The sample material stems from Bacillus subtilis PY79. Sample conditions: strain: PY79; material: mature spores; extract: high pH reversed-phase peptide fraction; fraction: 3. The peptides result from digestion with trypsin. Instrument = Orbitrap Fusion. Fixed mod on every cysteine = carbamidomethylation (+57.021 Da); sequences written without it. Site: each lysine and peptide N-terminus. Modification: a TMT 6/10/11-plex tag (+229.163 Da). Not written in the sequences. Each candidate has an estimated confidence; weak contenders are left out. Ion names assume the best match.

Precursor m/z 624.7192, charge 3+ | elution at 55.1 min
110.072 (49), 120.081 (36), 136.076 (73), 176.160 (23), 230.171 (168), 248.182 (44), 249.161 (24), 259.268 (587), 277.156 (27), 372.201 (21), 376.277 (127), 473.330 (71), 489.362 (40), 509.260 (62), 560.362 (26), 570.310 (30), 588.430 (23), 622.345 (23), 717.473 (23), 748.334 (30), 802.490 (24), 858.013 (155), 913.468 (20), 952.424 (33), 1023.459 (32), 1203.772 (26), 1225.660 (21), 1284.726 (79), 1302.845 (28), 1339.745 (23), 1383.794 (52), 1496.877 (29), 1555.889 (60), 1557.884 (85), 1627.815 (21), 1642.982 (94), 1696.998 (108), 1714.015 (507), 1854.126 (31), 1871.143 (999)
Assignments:
| m/z | ion |
|---|---|
| 376.277 | y1 +K |
| 489.362 | y2 +I |
| 588.430 | y3 +V |
| 717.473 | y4 +E |
| 1203.772 | y6 +KE |
| 1302.845 | y7 +V |
| 570.310 | b3 +PNE |
| 1284.726 | b7 |
| 1383.794 | b8 +V |
| 1496.877 | b9 +I |
| 230.171 | whole tag |
Proposed sequence: PNEVKEEVIK
Confidence: good, 90%
Share of listed intensity explained: 16%; Bonds covered: 6 of 9; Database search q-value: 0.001; Specificity: one end was not made by the enzyme